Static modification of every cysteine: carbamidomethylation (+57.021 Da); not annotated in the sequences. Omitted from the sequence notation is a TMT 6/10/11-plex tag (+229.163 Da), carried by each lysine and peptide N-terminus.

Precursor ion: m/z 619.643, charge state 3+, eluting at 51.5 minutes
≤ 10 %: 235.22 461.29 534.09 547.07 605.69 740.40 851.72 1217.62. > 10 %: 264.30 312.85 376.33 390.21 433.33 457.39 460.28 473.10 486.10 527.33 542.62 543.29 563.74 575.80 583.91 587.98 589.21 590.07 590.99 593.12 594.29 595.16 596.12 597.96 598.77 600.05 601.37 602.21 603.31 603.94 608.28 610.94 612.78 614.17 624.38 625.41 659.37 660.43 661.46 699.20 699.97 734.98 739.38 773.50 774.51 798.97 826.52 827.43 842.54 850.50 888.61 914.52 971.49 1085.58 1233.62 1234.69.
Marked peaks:
m/z 390.21: y3
m/z 527.33: y4
m/z 264.30: y4++
m/z 624.38: y5
m/z 312.85: y5++
m/z 739.38: y6
m/z 826.52: y7
m/z 457.39: y8++
m/z 486.10: y9++
m/z 660.43: b4
m/z 773.50: b5
m/z 473.10: b7++
m/z 1233.62: b10
m/z 608.28: b10-H2O++
m/z 661.46: b4 iso1
Leading candidate: MEGLLNGSSDPHQSR
How sure: firm, 99%
Calculated mass: 1855.9049 Da
Explained intensity: 33%
Cleavages seen: 9 of 14
From protein: Zinc finger protein 609 (ZNF609, O15014)
Residues: 770-784
Observed mass: 1855.907 Da
Residues the ladder does not order: M1-L4, Q13-R15

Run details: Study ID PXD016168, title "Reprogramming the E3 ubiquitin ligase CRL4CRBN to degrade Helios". In terms of species, the sample is from Homo sapiens. Conditions of this sample: run type: fraction series; strain: Jurkat; material: cells; health: T-cell acute lymphoblastic leukemia cell line; time: 4 hours; tmt channels: vehicle (DMSO) x3, ALV1 1 µM, ALV2 1 µM; fraction: 20. Digestion protease: trypsin. Instrument = Orbitrap Fusion Lumos; fragmentation = CID. MS2 resolution: low (0.5 m/z tolerance).